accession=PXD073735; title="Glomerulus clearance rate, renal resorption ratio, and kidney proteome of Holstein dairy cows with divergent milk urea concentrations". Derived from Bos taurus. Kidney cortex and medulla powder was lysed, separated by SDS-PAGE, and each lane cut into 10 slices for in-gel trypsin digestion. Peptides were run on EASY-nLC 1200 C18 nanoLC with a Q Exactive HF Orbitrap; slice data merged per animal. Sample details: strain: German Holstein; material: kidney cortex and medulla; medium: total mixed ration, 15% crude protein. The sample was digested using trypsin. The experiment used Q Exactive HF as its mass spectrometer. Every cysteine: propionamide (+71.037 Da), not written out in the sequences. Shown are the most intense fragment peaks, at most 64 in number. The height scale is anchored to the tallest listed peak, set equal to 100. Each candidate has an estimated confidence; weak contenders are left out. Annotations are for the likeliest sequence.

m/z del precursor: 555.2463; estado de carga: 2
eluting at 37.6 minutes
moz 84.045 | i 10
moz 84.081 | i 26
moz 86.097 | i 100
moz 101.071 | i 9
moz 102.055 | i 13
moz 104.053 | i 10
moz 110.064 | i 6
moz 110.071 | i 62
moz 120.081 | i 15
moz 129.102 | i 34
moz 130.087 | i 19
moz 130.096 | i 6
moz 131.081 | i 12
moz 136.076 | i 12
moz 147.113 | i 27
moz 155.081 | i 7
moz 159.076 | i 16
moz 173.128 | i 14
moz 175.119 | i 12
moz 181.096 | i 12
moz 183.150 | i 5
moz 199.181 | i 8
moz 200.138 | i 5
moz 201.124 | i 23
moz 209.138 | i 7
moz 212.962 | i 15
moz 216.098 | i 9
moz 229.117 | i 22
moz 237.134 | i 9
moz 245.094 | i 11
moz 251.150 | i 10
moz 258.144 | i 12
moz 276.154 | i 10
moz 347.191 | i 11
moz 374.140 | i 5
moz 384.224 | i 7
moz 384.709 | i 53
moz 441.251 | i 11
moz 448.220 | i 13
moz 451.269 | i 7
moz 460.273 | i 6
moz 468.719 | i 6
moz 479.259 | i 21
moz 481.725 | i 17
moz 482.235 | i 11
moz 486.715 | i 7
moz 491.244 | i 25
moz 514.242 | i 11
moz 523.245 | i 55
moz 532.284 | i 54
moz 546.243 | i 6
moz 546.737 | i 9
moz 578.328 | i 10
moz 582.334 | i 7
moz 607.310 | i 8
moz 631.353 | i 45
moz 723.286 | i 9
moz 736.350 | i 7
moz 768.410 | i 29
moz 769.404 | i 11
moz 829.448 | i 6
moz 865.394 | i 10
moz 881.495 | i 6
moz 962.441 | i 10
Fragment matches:
mz,ion
147.113,y1
276.154,y2
347.191,y3
460.273,y4
607.310,y5
736.350,y6
865.394,y7
962.441,y8
481.725,y8 2+
245.094,b2
374.140,b3
129.102,y1-H2O
130.087,y1-NH3
258.144,y2-H2O
181.096,b2-CH4SO
523.245,precursor-CH4SO 2+
546.243,precursor-H2O 2+
546.737,precursor-NH3 2+
84.045,immonium E-H2O
84.081,immonium K-NH3
86.097,immonium L/I
102.055,immonium E
104.053,immonium M
Matches:
* M[Oxidation]PEEM[Oxidation]LAEK, 0.99
Molecular formula: C45H76N10O18S2; Mass error: -0.0 ppm; Intensity explained: 40%; Bonds covered: 8 of 8; Precursor neutral mass: 1108.478 Da; Residues the ladder does not order: none